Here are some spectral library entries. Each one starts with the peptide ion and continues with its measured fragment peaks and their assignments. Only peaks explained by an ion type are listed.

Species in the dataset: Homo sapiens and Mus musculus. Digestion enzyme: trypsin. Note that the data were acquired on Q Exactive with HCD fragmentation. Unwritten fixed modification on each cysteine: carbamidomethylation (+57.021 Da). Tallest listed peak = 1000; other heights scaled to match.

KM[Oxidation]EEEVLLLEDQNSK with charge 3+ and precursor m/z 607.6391
129.103, 265 [y1-H2O]
130.087, 88 [y1-NH3]
147.113, 151 [y1]
199.181, 254 [internal-LL-CO]
201.124, 282 [internal-EV-CO]
215.140, 162 [internal-LE-CO]
227.176, 130 [internal-LL]
229.119, 119 [internal-EV]
234.146, 112 [y2]
243.134, 117 [internal-LE]
244.093, 83 [internal-DQ]
331.162, 86 [y3-NH3]
348.189, 245 [y3]
417.205, 57 [y7++]
459.221, 204 [y4-NH3]
476.248, 204 [y4]
534.221, 75 [b4]
574.247, 68 [y5-NH3]
591.275, 573 [y5]
645.257, 54 [b5-H2O]
663.266, 364 [b5]
698.339, 170 [b6-CH4SO]
702.305, 178 [y6-H2O]
720.318, 1000 [y6]
744.324, 88 [b6-H2O]
762.335, 951 [b6]
811.424, 215 [b7-CH4SO]
815.393, 52 [y7-H2O]
816.376, 84 [y7-NH3]
833.402, 872 [y7]
847.424, 85 [a7]
857.405, 69 [b7-H2O]
875.420, 838 [b7]
924.509, 129 [b8-CH4SO]
946.487, 332 [y8]
988.505, 315 [b8]
ID confidence: 0.99

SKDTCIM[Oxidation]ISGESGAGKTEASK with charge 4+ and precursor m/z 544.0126
216.135, 264 [b2]
234.145, 224 [y2]
468.245, 463 [y10++]
523.762, 223 [y11-H2O++]
535.269, 431 [y5]
561.279, 605 [y12++]
592.236, 464 [b5]
604.793, 1000 [y13++]
661.339, 496 [y14++]
677.335, 223 [a6]
687.326, 226 [b6-H2O]
705.328, 569 [b6]
720.397, 430 [y7]
788.370, 234 [b7-CH4SO]
791.426, 275 [y8]
848.453, 305 [y9]
852.371, 241 [b7]
935.485, 524 [y10]
1208.589, 205 [y13]
ID confidence: 0.99

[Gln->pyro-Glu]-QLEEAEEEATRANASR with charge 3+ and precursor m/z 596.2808
155.082, 38 [internal-AT-H2O]
158.093, 27 [y1-NH3]
173.092, 62 [internal-AT]
175.120, 119 [y1]
183.076, 31 [internal-EA-H2O]
197.129, 412 [a2]
201.087, 104 [internal-EA]
225.124, 203 [b2]
231.098, 48 [internal-EE-CO]
241.082, 336 [internal-EE-H2O]
245.125, 23 [y2-NH3]
259.093, 317 [internal-EE]
312.120, 93 [internal-EEA-H2O]
326.172, 53 [a3]
330.130, 75 [internal-EEA]
337.688, 26 [y6++]
354.166, 186 [b3]
388.212, 81 [y7++]
423.731, 248 [y8++]
447.233, 38 [y4]
465.198, 27 [b4-H2O]
479.248, 34 [y9-H2O++]
483.209, 98 [b4]
488.253, 295 [y9++]
518.272, 87 [y5]
543.769, 82 [y10-H2O++]
552.774, 568 [y10++]
608.291, 161 [y11-H2O++]
617.296, 756 [y11++]
643.809, 28 [y12-H2O++]
644.306, 39 [y12-NH3++]
652.814, 1000 [y12++]
657.344, 35 [y6-NH3]
708.331, 219 [y13-H2O++]
717.336, 431 [y13++]
758.391, 47 [y7-NH3]
772.854, 94 [y14-H2O++]
781.856, 81 [y14++]
829.437, 46 [y8-NH3]
958.475, 31 [y9-NH3]
1087.510, 24 [y10-NH3]
ID confidence: 0.99